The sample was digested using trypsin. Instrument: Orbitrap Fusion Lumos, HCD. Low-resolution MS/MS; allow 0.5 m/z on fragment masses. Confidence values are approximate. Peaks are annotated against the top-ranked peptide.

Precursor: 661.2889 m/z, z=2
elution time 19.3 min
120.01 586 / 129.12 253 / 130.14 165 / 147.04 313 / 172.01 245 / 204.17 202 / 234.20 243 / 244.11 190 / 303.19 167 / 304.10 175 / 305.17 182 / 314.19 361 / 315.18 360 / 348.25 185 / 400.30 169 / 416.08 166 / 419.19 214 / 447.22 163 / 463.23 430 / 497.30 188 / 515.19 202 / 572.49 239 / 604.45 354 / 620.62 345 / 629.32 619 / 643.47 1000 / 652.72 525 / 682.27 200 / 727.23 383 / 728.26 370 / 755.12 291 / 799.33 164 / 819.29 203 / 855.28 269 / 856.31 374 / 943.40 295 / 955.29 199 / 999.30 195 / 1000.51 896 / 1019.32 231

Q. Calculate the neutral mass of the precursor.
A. Result 1320.563 Da; calc: (m/z − 1.00728) × 2.

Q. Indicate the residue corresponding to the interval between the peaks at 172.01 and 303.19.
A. Peak-to-peak difference 131.18; matches methionine (M), residue mass 131.04.

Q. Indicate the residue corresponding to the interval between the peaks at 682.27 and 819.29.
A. The gap equals 137.02 and corresponds to histidine (H), which has a residue mass of 137.06.

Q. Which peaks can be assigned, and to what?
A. y1-H2O at 129.12 | y1 at 147.04 | b2 at 172.01 | b3 at 303.19 | y10^2 at 604.45 | y5 at 682.27 | b7 at 755.12 | y6 at 819.29 | y8 at 1019.32

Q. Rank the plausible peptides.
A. NGMSLHDC(cam)LM(ox)K, probability 99%

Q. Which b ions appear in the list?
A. b2, b3 and b7.